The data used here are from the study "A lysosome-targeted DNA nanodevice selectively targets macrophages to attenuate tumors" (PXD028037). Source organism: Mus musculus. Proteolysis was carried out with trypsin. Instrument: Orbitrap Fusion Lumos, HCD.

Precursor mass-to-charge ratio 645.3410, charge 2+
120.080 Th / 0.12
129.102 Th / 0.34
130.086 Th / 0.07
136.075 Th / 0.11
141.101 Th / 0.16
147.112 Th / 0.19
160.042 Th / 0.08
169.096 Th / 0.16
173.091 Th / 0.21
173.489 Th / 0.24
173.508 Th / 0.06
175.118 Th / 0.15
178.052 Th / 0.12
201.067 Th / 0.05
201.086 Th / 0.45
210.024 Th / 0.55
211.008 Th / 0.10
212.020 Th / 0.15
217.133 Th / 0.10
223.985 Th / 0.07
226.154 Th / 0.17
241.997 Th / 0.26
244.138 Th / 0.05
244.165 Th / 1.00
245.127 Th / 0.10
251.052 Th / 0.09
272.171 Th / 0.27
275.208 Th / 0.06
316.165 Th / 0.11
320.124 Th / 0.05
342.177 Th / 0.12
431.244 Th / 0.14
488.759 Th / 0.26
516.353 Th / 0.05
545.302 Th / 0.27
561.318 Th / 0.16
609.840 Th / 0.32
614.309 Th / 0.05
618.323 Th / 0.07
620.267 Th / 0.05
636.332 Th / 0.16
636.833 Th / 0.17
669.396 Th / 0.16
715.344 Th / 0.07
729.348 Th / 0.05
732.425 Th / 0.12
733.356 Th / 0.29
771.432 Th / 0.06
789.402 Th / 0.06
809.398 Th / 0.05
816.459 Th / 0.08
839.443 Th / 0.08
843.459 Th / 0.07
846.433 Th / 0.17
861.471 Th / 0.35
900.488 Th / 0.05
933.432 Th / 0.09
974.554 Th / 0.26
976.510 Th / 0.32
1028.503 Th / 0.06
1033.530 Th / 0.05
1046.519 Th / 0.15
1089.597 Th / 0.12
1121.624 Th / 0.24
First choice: AELN[Deamidated]GKDGFIPK, 99%
Formula: C58H92N14O19
Mass error: +0.9 ppm
Share of listed intensity explained: 47%
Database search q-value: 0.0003
Species: Mus musculus
Neutral mass: 1288.667 Da
Fragment assignments:
120.080 immonium F
129.102 y1-H2O
130.086 y1-NH3
147.112 y1
173.091 a2
201.086 b2
226.154 y2-H2O
244.165 y2
320.124 DGF internal
431.244 y8++
488.759 y9++
545.302 y10++
614.309 b6
636.332 prec-H2O++
636.833 prec-NH3++
729.348 b7
843.459 y8-H2O
861.471 y8
933.432 b9
976.510 y9
1028.503 b10-H2O
1046.519 b10
1089.597 y10